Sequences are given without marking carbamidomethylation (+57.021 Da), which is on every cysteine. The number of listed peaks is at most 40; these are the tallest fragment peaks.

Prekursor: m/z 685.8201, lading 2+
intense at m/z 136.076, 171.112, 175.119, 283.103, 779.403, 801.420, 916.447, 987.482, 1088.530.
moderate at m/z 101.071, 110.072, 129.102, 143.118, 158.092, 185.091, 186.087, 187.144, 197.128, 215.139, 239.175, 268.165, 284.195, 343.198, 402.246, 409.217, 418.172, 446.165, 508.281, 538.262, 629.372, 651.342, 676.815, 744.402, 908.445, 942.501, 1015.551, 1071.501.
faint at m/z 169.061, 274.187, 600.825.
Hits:
1) QGNYEGALEAYR, 99%
Molecular formula: C59H87N17O21
Error: -0.4 ppm
Explained intensity: 39%
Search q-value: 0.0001
Precursor neutral mass: 1369.626 Da
Residues whose order the peaks leave open: Q1-G2, G6-A7, A10-Y11
Fragment assignments:
  175.12 y(1)
  409.22 y(3)
  538.26 y(4)
  651.34 y(5)
  779.40 y(7)
  908.45 y(8)
  1071.50 y(9)
  186.09 b(2)
  169.06 b(2)-17
  283.10 b(3)-17
  446.17 b(4)-17
  101.07 a(1)
  158.09 a(2)
  676.82 parent-18(2+)
  136.08 immonium Y

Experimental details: Recorded for this sample: organism: cyanobacterial consortium (Candidatus Phormidium alkaliphilum with heterotrophic bacteria); material: cell pellet; treatment: 13C-bicarbonate (2% 13C); setting: stirred photobioreactor, 16:8 h light:dark. Digested with trypsin. Acquisition details: instrument Q Exactive, fragmentation HCD.